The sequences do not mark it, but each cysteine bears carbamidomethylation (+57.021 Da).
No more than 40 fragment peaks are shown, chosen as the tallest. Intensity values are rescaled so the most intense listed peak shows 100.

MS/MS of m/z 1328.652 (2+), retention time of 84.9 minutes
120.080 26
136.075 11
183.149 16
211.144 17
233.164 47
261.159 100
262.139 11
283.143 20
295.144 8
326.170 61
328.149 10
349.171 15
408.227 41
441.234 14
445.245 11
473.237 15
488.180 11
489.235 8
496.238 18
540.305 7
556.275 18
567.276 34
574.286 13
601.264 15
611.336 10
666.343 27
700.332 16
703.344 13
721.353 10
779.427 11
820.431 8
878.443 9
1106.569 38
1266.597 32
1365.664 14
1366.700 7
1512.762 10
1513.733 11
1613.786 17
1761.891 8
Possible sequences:
* LFFYPLDFTFVCPTEIVAFSDK (prob. 99%)
Mods: only the fixed ones; Formula: C130H182N24O34S; Calculated mass: 2655.2971 Da; Share of listed intensity explained: 83%; Taxon: Homo sapiens; Neutral mass: 2655.289 Da
Explained peaks:
- b2, 261.159
- internal PLD, 326.170
- a2, 233.164
- b3, 408.227
- y10, 1106.569
- y5, 567.276
- y11, 1266.597
- y6, 666.343
- imm(F), 120.080
- y4, 496.238
- internal PL, 211.144
- y14, 1613.786
- internal PL-CO, 183.149
- y3, 349.171
- internal PLDF, 473.237
- internal PTEI, 441.234
- y12, 1365.664
- internal PLDFT, 574.286
- y2, 262.139
- y7, 779.427
- internal CPTE, 488.180
- imm(Y), 136.075
- internal PTEIVA, 611.336
- internal PTE, 328.149
- internal PLDFTF, 721.353
- b7-H2O, 878.443
- internal YPLD, 489.235
- internal FF, 295.144
- internal PTEIV, 540.305

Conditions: Species of origin: Homo sapiens. Experimental condition: clinical group: histologically normal; time: adult; material: monocytes; extract: basic reversed-phase peptide fractionation; method: basic reversed-phase fractionation, LTQ Orbitrap Elite; fraction: 06. Frag. method: HCD.